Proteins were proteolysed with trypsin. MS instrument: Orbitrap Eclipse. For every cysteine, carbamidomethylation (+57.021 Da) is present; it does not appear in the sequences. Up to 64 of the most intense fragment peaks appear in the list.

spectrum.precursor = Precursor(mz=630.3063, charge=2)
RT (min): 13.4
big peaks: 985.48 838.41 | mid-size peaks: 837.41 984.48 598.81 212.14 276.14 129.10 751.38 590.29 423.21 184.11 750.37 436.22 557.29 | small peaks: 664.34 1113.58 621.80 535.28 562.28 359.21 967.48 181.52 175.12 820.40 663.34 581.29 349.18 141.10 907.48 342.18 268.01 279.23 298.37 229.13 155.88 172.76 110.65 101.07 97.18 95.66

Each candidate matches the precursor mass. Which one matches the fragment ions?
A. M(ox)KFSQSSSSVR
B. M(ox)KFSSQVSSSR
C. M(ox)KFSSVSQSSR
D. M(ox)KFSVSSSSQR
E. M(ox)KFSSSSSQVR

Candidate B, M(ox)KFSSQVSSSR.

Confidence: 0.99
Marked peaks: 101.07: imm(Q) | 175.12: y1 | 212.14: b2-CH4SO | 276.14: b2 | 349.18: y3 | 359.21: b3-CH4SO | 423.21: b3 | 436.22: y4 | 535.28: y5 | 621.80: precursor-NH3++ | 663.34: y6 | 750.37: y7 | 837.41: y8 | 984.48: y9